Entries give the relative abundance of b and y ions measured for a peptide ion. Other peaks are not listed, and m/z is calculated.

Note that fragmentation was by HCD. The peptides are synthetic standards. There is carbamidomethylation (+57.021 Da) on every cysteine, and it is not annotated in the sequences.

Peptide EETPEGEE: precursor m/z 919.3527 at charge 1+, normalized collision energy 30
148.06	3	y1+
259.09	8	b2+
360.14	6	b3+
560.22	100	y5+
643.26	7	b6+
661.27	19	y6+
772.30	5	b7+

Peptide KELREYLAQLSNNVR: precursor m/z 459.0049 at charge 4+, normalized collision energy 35
175.12	16	y1+
274.19	10	y2+
295.16	2	y5++
328.69	1	b5++
388.23	19	y3+
410.22	12	b6++
466.76	36	b7++
502.27	100	y4+
566.31	30	b9++
589.31	70	y5+
622.85	2	b10++
656.37	3	b5+
702.39	17	y6+
819.44	6	b6+
932.52	7	b7+
1003.56	15	b8+
1131.62	4	b9+

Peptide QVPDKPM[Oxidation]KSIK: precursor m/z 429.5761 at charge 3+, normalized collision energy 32
147.11	22	y1+
228.13	12	b2+
260.20	4	y2+
325.19	1	b3+
347.23	6	y3+
360.21	6	y6++
424.26	29	y7++
475.32	3	y4+
481.77	19	y8++
530.30	100	y9++
570.81	1	b10++
579.83	2	y10++
622.36	2	y5+
719.41	41	y6+
847.51	7	y7+
962.53	6	y8+

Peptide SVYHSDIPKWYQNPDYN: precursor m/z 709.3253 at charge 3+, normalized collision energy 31
133.06	100	y1+
187.11	7	b2+
296.12	29	y2+
345.15	3	b6++
487.23	16	b4+
508.20	22	y4+
574.26	10	b5+
607.30	6	b10++
622.25	3	y5+
688.84	7	b11++
689.29	38	b6+
752.86	9	b12++
802.37	83	b7+
809.89	20	b13++
899.43	5	b8+
915.93	35	b15++
1027.52	6	b9+

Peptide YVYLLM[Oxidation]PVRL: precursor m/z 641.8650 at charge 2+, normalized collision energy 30
132.10	1	y1+
263.14	100	b2+
288.20	13	y2+
316.18	6	y5++
372.73	13	y6++
387.27	1	y3+
426.20	50	b3+
429.27	5	y7++
484.32	88	y4+
510.80	11	y8++
539.29	11	b4+
631.36	64	y5+
652.37	3	b5+
744.44	88	y6+
799.41	2	b6+
857.53	46	y7+
1020.59	98	y8+
1119.66	5	y9+